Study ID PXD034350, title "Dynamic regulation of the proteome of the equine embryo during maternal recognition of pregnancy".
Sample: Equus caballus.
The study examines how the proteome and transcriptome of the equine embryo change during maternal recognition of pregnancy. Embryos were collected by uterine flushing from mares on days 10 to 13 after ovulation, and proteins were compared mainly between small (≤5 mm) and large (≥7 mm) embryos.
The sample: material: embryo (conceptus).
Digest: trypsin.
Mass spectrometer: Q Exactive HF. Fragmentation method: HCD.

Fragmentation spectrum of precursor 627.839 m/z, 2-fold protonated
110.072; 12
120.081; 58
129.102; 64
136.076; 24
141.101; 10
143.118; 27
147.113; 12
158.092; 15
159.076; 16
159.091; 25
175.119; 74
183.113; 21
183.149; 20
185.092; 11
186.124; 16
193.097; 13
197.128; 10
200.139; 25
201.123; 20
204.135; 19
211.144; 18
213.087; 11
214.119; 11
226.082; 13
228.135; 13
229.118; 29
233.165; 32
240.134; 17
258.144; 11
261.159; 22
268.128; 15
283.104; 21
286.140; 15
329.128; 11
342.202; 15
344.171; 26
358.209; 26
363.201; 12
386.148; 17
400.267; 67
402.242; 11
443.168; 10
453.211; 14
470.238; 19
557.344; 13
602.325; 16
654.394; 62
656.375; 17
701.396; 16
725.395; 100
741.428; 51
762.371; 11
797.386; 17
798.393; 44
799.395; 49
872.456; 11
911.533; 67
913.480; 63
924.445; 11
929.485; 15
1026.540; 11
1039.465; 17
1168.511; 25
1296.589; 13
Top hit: LDID[+57.0215]SPPITAR (90%)
Calculated mass: 1253.6616 Da
Share of listed intensity explained: 22%
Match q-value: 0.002
Neutral mass: 1253.663 Da
Peak assignments: y1-NH3 158.092, y1 175.119, a2 201.123, b2 229.118, b3 342.202, y5 557.344, y6 654.394, y7 741.428, y8 913.480, y9 1026.540